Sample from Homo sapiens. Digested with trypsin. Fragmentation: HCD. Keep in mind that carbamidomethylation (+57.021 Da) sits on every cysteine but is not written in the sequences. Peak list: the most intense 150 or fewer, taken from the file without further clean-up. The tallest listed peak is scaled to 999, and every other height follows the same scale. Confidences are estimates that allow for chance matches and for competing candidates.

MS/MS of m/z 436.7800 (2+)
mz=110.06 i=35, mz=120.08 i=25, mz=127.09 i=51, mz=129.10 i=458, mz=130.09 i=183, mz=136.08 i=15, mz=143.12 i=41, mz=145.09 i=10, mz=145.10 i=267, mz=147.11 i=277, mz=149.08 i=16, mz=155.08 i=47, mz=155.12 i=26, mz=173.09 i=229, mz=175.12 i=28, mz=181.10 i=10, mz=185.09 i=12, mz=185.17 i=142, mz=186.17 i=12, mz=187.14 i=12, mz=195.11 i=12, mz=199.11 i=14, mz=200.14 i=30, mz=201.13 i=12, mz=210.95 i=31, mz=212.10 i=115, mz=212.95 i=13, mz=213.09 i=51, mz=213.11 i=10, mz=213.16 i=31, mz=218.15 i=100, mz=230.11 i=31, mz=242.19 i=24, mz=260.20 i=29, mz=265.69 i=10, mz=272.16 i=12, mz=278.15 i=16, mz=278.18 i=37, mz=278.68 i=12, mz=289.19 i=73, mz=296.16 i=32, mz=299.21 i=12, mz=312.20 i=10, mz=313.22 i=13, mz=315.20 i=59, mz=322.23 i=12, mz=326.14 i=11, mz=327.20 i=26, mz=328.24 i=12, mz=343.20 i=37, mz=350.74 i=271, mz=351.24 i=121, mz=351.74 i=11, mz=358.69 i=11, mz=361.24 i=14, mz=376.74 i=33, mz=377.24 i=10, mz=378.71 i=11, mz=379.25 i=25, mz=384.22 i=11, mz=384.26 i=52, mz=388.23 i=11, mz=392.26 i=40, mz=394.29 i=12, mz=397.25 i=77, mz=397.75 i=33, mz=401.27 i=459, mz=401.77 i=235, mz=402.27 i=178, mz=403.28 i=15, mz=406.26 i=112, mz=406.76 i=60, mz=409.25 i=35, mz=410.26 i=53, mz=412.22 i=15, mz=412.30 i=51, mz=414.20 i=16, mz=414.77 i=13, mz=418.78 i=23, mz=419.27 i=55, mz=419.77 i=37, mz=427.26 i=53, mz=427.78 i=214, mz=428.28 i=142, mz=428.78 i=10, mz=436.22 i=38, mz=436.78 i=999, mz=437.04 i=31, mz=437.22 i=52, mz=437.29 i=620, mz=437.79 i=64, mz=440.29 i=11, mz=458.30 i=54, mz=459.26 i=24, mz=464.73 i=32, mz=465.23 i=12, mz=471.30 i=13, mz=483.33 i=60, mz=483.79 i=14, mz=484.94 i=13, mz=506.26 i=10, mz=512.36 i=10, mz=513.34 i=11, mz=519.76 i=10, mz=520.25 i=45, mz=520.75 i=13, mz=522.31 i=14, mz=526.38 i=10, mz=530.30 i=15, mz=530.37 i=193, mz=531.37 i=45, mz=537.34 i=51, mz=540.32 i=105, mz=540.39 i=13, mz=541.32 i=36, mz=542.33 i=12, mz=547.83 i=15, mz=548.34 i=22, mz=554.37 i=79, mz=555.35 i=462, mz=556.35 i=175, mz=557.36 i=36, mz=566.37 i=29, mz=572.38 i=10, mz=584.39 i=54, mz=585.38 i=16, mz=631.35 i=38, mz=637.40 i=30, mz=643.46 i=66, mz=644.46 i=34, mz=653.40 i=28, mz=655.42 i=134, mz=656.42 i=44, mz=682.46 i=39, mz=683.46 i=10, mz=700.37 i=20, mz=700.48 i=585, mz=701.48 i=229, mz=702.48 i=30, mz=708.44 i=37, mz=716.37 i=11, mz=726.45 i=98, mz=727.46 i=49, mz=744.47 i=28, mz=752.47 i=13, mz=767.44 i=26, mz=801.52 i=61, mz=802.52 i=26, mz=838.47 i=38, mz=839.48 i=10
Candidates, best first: {"ATGLKLAAK": "90%"}
Mods: none; Chemical formula: C39H73N11O11; Cleavages seen: 8 of 8; Neutral mass: 871.545 Da; Residues the ladder does not order: none
Peak annotations:
* 129.10 = y_1-H2O
* 130.09 = y_1-NH3
* 145.10 = a_2
* 147.11 = y_1
* 155.08 = b_2-H2O
* 173.09 = b_2
* 200.14 = y_2-H2O
* 201.13 = y_2-NH3
* 212.10 = b_3-H2O
* 213.11 = b_3-H2O isotope
* 218.15 = y_2
* 230.11 = b_3
* 242.19 = internal LK
* 265.69 = y_5 2+
* 272.16 = y_3-NH3
* 289.19 = y_3
* 299.21 = internal GLK
* 313.22 = internal KLA
* 315.20 = a_4
* 322.23 = y_6 2+
* 343.20 = b_4
* 350.74 = y_7 2+
* 351.24 = y_7 2+ isotope
* 351.74 = y_7 2+ 2nd isotope
* 384.26 = y_4-H2O
* 392.26 = y_8-H2O 2+
* 401.27 = y_8 2+
* 401.77 = y_8 2+ isotope
* 427.78 = precursor-H2O 2+
* 428.28 = precursor-H2O 2+ isotope
* 428.78 = precursor-H2O 2+ 2nd isotope
* 436.78 = precursor 2+
* 437.29 = precursor 2+ isotope
* 437.79 = precursor 2+ 2nd isotope
* 471.30 = b_5
* 513.34 = y_5-NH3
* 530.37 = y_5
* 531.37 = y_5 isotope
* 566.37 = b_6-H2O
* 637.40 = b_7-H2O
* 643.46 = y_6
* 644.46 = y_6 isotope
* 655.42 = b_7
* 656.42 = b_7 isotope
* 700.48 = y_7
* 701.48 = y_7 isotope
* 702.48 = y_7 2nd isotope
* 708.44 = b_8-H2O
* 726.45 = b_8
* 727.46 = b_8 isotope
* 801.52 = y_8
* 802.52 = y_8 isotope